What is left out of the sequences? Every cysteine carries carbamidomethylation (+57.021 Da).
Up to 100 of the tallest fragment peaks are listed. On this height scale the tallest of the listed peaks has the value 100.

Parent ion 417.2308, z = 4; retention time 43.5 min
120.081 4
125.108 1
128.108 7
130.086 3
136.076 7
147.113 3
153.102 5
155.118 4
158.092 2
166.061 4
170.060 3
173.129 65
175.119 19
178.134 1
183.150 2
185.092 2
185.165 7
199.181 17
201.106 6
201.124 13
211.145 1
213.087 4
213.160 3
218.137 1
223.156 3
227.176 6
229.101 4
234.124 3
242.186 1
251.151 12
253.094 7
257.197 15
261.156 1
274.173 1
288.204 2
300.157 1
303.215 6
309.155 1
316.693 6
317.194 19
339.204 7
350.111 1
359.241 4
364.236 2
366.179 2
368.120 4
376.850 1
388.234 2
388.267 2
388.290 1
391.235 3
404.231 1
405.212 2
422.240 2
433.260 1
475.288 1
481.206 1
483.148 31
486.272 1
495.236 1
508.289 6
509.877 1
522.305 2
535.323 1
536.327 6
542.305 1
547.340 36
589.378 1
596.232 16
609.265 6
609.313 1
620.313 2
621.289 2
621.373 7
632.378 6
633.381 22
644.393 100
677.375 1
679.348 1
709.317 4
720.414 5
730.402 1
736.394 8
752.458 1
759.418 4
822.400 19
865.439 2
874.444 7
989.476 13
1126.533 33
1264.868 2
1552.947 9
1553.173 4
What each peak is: 175.119 = y1 +R, 303.215 = y2 +K, 547.340 = y4 +ML, 274.173 = y4++, 644.393 = y5 +P, 759.418 = y6 +D, 874.444 = y7 +D, 989.476 = y8 +D, 495.236 = y8++, 1126.533 = y9 +H, 620.313 = y10++ +L, 201.124 = b2 +TV, 158.092 = y1-NH3, 173.129 = a2, 185.092 = internal-DP-CO, 185.165 = internal-VL-CO, 199.181 = internal-LI-CO, 201.106 = internal-PM-CO, 213.087 = internal-DP, 213.160 = internal-VL, 223.156 = internal-LH-CO, 227.176 = internal-LI, 229.101 = internal-PM, 242.186 = internal-LK, 251.151 = internal-LH, 253.094 = internal-HD, 364.236 = internal-ILH, 366.179 = internal-LHD, 368.120 = internal-HDD, 481.206 = internal-LHDD, 483.148 = internal-HDDD
Peptide: TVLILHDDDPMLKR
ID confidence: near certain, 99%
Modifications: none | Formula: C73H124N20O22S | Calculated monoisotopic mass: 1664.8920 Da | Precursor error: +1.3 ppm | Intensity explained: 61% | Bond coverage: 10 of 13 | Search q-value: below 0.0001 | Precursor neutral mass: 1664.894 Da | Stretches of unproven order: T1-V2, M11-L12

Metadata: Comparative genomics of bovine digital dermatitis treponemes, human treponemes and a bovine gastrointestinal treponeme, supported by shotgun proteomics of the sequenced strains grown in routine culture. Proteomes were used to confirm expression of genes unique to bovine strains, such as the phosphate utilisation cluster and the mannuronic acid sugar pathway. Sample conditions: organism: Treponema phagedenis; material: cell pellet. Protease used: trypsin. Instrument of acquisition: Q Exactive.